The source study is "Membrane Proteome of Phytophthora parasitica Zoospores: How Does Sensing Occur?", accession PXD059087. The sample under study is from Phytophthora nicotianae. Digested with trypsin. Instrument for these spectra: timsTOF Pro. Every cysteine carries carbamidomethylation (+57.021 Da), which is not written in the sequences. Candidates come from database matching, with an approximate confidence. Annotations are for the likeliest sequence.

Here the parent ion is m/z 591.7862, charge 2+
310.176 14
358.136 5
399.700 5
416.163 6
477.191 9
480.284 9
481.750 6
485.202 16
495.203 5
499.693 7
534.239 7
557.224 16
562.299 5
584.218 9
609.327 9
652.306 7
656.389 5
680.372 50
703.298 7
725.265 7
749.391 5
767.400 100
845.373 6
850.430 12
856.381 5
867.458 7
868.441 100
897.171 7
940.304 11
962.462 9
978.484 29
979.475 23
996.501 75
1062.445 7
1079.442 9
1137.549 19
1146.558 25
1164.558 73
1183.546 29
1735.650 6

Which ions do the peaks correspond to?
310.176 [y_2 +YK] | 480.284 [y_4 +GI] | 609.327 [y_5 +Q[+0.9840]] | 680.372 [y_6 +A] | 767.400 [y_7 +S] | 868.441 [y_8 +T] | 996.501 [y_9 +Q] | 703.298 [b_7] | 749.391 [y_7-H2O] | 850.430 [y_8-H2O] | 978.484 [y_9-H2O] | 979.475 [y_9-NH3] | 485.202 [b_5-H2O] | 557.224 [b_6-NH3] | 856.381 [b_9-NH3]

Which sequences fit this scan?
GEQTSAQ[+0.9840]GIYK
Match probability: 0.99
Also possible: none

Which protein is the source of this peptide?
Bacterial Pleckstrin homology domain-containing protein (L915_12965, W2GH41), residues 149 to 159 (shared; other genes: 1).

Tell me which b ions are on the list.
b7.

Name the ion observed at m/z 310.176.
m/z 310.176, ion y_2, the last 2 residues (YK), charge 1+.